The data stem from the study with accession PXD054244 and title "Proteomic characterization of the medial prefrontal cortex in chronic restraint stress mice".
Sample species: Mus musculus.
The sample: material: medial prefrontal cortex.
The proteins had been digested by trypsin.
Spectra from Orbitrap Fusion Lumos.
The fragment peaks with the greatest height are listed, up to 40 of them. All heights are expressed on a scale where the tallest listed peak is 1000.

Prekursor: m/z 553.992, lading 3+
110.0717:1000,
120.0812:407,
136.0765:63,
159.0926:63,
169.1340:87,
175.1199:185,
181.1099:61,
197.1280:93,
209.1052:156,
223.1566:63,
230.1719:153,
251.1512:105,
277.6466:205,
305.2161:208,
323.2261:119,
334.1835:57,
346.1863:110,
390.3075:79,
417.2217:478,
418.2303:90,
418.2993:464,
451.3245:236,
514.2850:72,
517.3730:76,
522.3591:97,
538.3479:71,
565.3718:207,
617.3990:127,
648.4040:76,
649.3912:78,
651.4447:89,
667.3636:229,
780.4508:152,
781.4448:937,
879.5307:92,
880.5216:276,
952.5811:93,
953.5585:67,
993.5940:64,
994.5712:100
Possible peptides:
* [TMTpro]-LFTDVLLHAGNR | very high
Mods: a TMTpro tag on the N-terminus; Theoretical neutral mass: 1658.9429 Da; Bonds covered: 9 of 11; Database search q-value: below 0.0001; Protein match: Ectoderm-neural cortex protein 1 (Enc1, O35709); Protein's organism: Mus musculus; Order not fixed by the main ion series: T3-D4, G10-N11
Annotation:
110.0717 H immonium
120.0812 F immonium
175.1199 y1
181.1099 int(HA-CO)
209.1052 int(HA)
223.1566 int(LH-CO)
251.1512 int(LH)
277.6466 y5²⁺
305.2161 tag ion
334.1835 y6²⁺
346.1863 y3
390.3075 a1
417.2217 y4
418.2993 b1
565.3718 b2
648.4040 b3-H2O
667.3636 y6
780.4508 y7
781.4448 b4
879.5307 y8
880.5216 b5
993.5940 b6